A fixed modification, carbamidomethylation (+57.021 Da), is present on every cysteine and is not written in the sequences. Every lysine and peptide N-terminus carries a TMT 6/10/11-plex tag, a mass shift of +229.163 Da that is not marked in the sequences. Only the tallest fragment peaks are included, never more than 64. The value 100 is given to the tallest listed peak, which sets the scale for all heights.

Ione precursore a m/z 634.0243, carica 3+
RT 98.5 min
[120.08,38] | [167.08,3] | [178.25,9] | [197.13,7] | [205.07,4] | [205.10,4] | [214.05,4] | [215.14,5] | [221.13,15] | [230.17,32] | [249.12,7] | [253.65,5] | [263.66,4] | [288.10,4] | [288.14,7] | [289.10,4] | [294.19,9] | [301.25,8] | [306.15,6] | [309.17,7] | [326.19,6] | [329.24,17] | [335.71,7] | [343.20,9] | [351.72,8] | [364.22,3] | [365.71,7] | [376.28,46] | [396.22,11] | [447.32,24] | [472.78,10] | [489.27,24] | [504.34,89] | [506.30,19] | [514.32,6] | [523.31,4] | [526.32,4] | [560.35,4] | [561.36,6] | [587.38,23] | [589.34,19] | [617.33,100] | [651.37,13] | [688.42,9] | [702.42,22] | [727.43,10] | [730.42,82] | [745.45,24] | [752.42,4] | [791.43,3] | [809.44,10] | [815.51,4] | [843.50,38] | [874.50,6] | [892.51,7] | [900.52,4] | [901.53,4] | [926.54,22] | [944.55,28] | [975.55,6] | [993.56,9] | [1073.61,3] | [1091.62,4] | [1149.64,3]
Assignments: 120.08 -> imm. F; 197.13 -> internal-IT-H2O; 205.07 -> internal-M(ox)G; 205.10 -> internal-FG; 215.14 -> internal-IT; 221.13 -> internal-TF-CO; 230.17 -> whole tag; 249.12 -> internal-TF; 288.14 -> internal-TFG-H2O; 289.10 -> internal-CQ; 294.19 -> y4-CH4SO^2; 301.25 -> a1; 306.15 -> internal-TFG; 326.19 -> y4^2; 329.24 -> b1; 376.28 -> y1; 396.22 -> y6-H2O^2; 447.32 -> y2; 489.27 -> b2; 504.34 -> y3; 587.38 -> y4-CH4SO; 589.34 -> a3; 617.33 -> b3; 651.37 -> y4; 688.42 -> y5-CH4SO; 702.42 -> a4; 730.42 -> b4; 745.45 -> y6-CH4SO; 752.42 -> y5; 791.43 -> y6-H2O; 809.44 -> y6; 815.51 -> a5; 843.50 -> b5; 892.51 -> y7-CH4SO; 926.54 -> b6-H2O; 944.55 -> b6; 993.56 -> y8-CH4SO; 1073.61 -> b7-H2O; 1091.62 -> b7
Top hit: VCQIITFGTM(ox)GAK 0.99
Formula: C78[13C]8H144N18[15N]2O23S2 | Theoretical neutral mass: 1899.0364 Da | Precursor error: +7.7 ppm | Matched intensity: 83% | Bonds covered: 12 of 12 | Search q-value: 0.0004 | From protein: DNA polymerase III subunit alpha (Dhaf_2410, B8FTK4) | Organism: Desulfitobacterium hafniense | Neutral mass: 1899.051 Da

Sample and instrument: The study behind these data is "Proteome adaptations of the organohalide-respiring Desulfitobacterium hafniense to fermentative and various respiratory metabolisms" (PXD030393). Material from Desulfitobacterium hafniense DCB-2 was analysed. The sample: strain: DCB-2; material: cells; extract: OFF-Gel peptide fraction; fraction: 12. The proteins had been digested by trypsin. Note that the data were acquired on Orbitrap Fusion Lumos with HCD fragmentation.